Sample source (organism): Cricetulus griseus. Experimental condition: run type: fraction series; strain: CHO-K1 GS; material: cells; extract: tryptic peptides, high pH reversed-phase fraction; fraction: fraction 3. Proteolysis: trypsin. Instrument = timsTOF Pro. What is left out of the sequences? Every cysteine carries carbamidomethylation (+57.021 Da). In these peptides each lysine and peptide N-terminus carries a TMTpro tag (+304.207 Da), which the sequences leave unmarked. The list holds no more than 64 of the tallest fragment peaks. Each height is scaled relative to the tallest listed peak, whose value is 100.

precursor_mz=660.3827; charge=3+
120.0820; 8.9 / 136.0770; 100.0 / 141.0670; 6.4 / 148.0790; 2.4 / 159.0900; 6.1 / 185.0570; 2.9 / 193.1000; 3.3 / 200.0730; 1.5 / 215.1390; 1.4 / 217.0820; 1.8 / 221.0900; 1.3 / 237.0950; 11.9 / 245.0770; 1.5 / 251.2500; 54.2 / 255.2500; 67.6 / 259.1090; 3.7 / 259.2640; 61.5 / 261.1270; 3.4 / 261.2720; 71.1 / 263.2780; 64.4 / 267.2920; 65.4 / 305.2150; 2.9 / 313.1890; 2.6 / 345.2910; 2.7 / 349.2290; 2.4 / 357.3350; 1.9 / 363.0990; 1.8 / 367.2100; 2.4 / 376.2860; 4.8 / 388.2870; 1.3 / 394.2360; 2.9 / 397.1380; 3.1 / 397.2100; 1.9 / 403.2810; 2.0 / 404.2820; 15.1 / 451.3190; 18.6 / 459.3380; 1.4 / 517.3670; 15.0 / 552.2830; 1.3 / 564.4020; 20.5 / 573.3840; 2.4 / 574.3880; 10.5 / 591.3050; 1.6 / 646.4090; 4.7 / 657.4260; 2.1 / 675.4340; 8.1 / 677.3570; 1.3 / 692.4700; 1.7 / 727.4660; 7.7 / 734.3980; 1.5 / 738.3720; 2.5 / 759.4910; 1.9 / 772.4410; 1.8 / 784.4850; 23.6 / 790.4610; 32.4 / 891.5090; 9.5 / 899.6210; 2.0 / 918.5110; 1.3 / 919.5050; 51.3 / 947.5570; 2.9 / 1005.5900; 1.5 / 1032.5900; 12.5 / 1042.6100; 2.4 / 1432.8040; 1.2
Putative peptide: VLGTDELYGYLK
Estimated confidence: almost certain, 99%
Modifications: only the fixed ones
Formula: C80[13C]14H149N15[15N]4O26
Calculated mass: 1978.1272 Da
Error: -0.5 ppm
Intensity explained: 40%
Cleavages seen: 11 of 11
Measured neutral mass: 1978.126 Da
Explained peaks: Imm-Y (136.0770), cleaved tag (305.2150), a1 (376.2860), b1 (404.2820), y1 (451.3190), b2 (517.3670), y2 (564.4020), b3 (574.3880), b4-H2O (657.4260), b4 (675.4340), y3 (727.4660), y4 (784.4850), b5 (790.4610), a6 (891.5090), b6 (919.5050), y5 (947.5570), b7 (1032.5900)